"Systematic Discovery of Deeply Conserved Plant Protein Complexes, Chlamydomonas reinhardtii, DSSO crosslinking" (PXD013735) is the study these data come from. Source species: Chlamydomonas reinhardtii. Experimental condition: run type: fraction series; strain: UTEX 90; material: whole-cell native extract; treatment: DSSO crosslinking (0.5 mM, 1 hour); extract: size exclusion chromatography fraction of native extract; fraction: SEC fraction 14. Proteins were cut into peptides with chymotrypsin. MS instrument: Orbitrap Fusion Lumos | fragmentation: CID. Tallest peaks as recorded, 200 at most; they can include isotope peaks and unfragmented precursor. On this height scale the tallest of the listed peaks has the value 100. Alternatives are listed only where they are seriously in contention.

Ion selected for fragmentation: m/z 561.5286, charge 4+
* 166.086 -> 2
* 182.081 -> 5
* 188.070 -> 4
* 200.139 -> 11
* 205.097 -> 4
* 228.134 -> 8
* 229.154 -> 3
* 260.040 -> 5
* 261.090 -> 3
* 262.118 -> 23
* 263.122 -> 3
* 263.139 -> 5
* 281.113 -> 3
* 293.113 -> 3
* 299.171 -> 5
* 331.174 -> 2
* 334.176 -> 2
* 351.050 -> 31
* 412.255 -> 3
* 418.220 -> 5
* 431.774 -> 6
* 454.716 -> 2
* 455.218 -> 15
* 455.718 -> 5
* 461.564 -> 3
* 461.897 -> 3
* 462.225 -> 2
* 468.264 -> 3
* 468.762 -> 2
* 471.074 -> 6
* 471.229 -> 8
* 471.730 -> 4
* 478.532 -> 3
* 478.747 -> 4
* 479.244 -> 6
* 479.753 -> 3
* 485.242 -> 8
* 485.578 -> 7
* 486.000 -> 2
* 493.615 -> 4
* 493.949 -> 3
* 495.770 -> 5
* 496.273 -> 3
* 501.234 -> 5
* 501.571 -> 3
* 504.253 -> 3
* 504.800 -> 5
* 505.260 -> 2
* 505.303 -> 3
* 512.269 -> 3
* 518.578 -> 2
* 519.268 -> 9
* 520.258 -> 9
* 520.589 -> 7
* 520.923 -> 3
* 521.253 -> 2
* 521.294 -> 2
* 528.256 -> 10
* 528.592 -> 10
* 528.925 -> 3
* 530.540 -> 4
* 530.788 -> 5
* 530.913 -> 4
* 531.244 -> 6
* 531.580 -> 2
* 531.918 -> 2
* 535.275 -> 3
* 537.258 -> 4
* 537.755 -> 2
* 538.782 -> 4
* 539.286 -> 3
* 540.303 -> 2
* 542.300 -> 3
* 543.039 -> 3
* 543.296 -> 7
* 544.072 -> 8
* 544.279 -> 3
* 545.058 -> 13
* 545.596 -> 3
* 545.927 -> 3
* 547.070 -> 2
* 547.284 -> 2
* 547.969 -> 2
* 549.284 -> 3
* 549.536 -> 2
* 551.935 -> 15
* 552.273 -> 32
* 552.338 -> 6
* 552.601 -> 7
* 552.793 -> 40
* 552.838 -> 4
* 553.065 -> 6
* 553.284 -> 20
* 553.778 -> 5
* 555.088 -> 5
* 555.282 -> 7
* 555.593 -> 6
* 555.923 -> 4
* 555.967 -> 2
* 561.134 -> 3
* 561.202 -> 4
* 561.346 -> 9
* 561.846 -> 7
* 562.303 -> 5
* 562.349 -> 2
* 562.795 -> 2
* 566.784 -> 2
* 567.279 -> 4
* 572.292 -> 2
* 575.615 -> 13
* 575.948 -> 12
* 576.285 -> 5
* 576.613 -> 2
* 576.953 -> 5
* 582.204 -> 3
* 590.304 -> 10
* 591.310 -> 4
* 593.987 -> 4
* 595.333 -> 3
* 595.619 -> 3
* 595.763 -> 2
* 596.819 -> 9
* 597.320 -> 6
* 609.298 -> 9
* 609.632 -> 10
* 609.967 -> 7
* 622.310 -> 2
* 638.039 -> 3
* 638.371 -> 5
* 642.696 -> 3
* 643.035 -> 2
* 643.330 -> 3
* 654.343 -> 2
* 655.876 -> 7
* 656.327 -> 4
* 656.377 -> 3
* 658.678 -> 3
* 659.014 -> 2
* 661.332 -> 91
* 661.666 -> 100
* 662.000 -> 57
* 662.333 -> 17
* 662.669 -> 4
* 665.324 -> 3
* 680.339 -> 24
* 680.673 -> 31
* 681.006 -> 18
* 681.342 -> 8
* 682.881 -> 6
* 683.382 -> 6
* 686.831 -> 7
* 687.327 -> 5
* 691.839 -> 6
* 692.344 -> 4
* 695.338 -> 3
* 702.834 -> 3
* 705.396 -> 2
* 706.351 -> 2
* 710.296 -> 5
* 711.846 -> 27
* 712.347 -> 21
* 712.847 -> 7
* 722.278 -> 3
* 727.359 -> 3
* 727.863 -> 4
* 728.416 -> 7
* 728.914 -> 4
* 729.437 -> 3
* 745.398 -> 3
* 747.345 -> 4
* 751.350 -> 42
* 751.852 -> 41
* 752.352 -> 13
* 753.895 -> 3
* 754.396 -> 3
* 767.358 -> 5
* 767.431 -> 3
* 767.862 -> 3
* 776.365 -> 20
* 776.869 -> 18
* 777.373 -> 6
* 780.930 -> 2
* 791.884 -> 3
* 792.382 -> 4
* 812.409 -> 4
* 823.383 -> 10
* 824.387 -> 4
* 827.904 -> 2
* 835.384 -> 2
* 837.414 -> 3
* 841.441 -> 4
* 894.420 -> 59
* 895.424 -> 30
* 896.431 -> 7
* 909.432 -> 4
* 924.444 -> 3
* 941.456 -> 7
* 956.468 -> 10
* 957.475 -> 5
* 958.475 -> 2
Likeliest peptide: SGRRSSAPDTPGAAAAEAATRGW
Confidence: 0.90
Alternatives: none
Molecular formula: C92H147N33O33 | Calculated mass: 2242.0839 Da | Share of listed intensity explained: 19% | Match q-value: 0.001 | Source protein: Mandelate racemase/muconate lactonizing enzyme C-terminal domain-containing protein (CHLRE_16g659050v5, A0A2K3CTE4) | Taxon: Chlamydomonas reinhardtii | Observed mass: 2242.085 Da
Ions assigned: y1+ at 205.097 | y2+ at 262.118 | y3+ at 418.220 | y4+ at 519.268 | y5+ at 590.304 | y6++ at 331.174 | y14++ at 665.324 | b14++ at 656.327 | b15++ at 691.839 | b15+++ at 461.564 | b16++ at 727.359 | b16+++ at 485.242 | b17++ at 791.884 | b17+++ at 528.256 | b18+++ at 551.935 | b19+++ at 575.615 | b20+++ at 609.298 | b22+++ at 680.339 | y5-H2O+ at 572.292 | y6-H2O+ at 643.330 | y2+ M+1 at 263.122 | b15+++ M+1 at 461.897 | b16+++ M+1 at 485.578 | b17+++ M+1 at 528.592 | b17+++ M+2 at 528.925 | b19+++ M+1 at 575.948 | b19+++ M+2 at 576.285 | y5+ M+1 at 591.310 | b20+++ M+1 at 609.632 | b20+++ M+2 at 609.967 | b22+++ M+1 at 680.673 | b22+++ M+2 at 681.006 | b22+++ M+3 at 681.342 | b15++ M+1 at 692.344 | b16++ M+1 at 727.863 | b17++ M+1 at 792.382